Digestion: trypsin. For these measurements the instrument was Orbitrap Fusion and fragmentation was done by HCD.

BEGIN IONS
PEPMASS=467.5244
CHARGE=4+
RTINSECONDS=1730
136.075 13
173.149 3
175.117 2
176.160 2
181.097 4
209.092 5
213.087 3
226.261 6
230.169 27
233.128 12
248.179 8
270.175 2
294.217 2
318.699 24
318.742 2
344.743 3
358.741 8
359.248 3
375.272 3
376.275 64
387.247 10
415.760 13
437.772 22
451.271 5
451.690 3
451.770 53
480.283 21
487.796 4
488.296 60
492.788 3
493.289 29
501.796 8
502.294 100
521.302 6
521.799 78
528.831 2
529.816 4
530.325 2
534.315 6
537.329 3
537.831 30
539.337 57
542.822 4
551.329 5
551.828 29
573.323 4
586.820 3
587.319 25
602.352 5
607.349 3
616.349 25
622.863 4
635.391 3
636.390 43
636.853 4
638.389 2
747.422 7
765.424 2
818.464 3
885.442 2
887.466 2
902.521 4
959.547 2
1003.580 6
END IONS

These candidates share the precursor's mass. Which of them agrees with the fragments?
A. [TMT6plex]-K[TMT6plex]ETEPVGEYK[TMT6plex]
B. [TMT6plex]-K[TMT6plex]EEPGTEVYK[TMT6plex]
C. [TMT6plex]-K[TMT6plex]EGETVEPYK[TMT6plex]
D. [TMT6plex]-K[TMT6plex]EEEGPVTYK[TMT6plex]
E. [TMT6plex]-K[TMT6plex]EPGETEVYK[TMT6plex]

Answer: C
Matched b and y ions stand at 5 for A, 5 for B, 13 for C, 5 for D and 5 for E.

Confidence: 0.99
Peak assignments: y1 +K[TMT6plex] = 376.275 | y2 +Y = 539.337 | y2++ = 270.175 | y3 +P = 636.390 | y3++ = 318.699 | b1++ +[TMT6plex]-K[TMT6plex] = 294.217 | b2++ +E = 358.741 | b3++ +G = 387.247 | b4++ +E = 451.770 | b5 +T = 1003.580 | b5++ = 502.294 | b6++ +V = 551.828 | b7++ +E = 616.349 | y1-NH3 = 359.248 | y4-H2O = 747.422 | b5-H2O++ = 493.289 | b6-H2O++ = 542.822 | b7-H2O++ = 607.349 | immonium Y = 136.075 | tag ion = 230.169